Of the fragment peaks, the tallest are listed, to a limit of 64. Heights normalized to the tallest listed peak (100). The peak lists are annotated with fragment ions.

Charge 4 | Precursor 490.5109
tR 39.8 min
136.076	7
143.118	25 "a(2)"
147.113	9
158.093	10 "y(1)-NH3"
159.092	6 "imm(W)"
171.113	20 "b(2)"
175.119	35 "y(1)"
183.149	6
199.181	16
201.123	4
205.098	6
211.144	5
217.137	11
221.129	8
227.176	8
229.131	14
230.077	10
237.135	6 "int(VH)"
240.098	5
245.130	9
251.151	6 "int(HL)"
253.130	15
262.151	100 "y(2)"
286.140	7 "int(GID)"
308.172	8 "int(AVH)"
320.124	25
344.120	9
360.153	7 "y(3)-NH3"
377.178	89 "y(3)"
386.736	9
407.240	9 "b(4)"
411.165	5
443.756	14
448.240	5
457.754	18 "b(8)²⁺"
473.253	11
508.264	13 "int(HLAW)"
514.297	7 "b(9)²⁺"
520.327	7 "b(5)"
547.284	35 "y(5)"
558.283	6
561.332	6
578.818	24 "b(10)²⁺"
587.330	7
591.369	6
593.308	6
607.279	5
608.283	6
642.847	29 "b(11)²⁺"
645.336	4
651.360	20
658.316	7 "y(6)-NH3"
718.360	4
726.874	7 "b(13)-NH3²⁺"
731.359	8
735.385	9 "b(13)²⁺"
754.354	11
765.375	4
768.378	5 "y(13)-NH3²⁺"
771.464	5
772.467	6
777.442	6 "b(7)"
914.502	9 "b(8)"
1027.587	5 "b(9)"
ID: VAVHLAWHIEQQGIDSR [99%]
PTMs: none | Calculated monoisotopic mass: 1958.0122 Da | Intensity explained: 62% | Backbone bonds with an ion: 13 of 16 | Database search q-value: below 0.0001 | Protein match: Glutamate--tRNA ligase (gltX, Q7N6Y2) | Species: Photorhabdus laumondii | Observed mass: 1958.014 Da
Looks chimeric with: SHDALTAPLLSVDK, charge 3, m/z 489.60; its peaks: 147.11 (y(1)), 411.17 (b(4)), 448.24 (y(4)), 561.33 (y(5)), 771.46 (y(7))

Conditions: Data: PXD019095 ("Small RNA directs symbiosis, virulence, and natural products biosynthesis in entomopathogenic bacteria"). Sample source (organism): Photorhabdus laumondii. Digestion enzyme: trypsin. The data come from Q Exactive.